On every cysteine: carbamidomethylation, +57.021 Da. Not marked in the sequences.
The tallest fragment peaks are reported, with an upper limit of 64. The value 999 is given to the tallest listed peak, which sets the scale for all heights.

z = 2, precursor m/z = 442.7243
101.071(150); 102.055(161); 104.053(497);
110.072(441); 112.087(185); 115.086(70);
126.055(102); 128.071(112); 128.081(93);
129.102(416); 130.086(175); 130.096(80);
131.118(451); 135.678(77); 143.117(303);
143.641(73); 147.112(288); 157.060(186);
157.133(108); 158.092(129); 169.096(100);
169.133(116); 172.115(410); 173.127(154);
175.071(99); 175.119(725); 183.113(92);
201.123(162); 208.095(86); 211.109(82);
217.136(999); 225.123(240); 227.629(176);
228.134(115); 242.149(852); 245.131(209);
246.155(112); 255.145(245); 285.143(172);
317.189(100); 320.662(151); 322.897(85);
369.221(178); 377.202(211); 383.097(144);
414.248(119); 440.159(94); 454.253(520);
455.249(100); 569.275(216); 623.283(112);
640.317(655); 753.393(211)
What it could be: {"MLADHAAR": 0.99}
Formula: C36H61N13O11S; Share of listed intensity explained: 48%; Bond coverage: 7 of 7; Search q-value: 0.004; Organism: Homo sapiens; Termini: one end was not made by the enzyme; Residues the ladder does not order: none
Assigned peaks:
175.119 y1
246.155 y2
317.189 y3
454.253 y4
227.629 y4(2+)
569.275 y5
285.143 y5(2+)
640.317 y6
320.662 y6(2+)
753.393 y7
377.202 y7(2+)
245.131 b2
158.092 y1-NH3
623.283 y6-NH3
217.136 a2
104.053 imm M
110.072 imm H
112.087 imm R-NH3

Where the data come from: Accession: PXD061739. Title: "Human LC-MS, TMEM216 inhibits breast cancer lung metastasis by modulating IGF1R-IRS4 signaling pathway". Sample: Homo sapiens. Sample conditions: strain: 293FT; material: cells; genotype: Flag-TMEM216 expression; treatment: Flag pull-down, bait TMEM216; extract: anti-Flag affinity eluate, SDS-PAGE gel band. Digestion was done with trypsin. Instrument and fragmentation method: Q Exactive, HCD.